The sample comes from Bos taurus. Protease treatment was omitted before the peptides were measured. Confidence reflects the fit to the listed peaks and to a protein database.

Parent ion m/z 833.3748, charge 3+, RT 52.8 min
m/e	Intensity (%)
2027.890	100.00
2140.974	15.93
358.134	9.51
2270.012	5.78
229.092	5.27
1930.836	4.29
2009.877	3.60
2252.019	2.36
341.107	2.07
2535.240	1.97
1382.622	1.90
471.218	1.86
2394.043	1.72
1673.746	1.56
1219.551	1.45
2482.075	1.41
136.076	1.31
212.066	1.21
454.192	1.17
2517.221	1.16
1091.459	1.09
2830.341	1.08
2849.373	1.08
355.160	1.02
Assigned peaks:
| m/z | ion |
|---|---|
| 136.076 | imm Y |
| 212.066 | b2-NH3 |
| 229.092 | b2 |
| 341.107 | b3-NH3 |
| 355.160 | int(PGAE) |
| 358.134 | b3 |
| 454.192 | b4-NH3 |
| 471.218 | b4 |
| 1091.459 | y8 |
| 1219.551 | y9 |
| 1382.622 | y10 |
| 1673.746 | y12 |
| 1930.836 | y15 |
| 2009.877 | y16-H2O |
| 2027.890 | y16 |
| 2140.974 | y17 |
| 2252.019 | y18-H2O |
| 2270.012 | y18 |
Best match: NNELPGAEYQYKEDEVWEER
Confidence in the match: probable, 90%
Competing matches: none
Mods: none
Chemical formula: C109H156N28O40
Theoretical neutral mass: 2497.1034 Da
Precursor mass error: -0.3 ppm
Share of listed intensity explained: 95%
Backbone bonds with an ion: 8 of 19
Organism: Bos taurus
Precursor neutral mass: 2497.103 Da
Order not shown by the fragments: G6-E8, Y9-Q10, E13-R20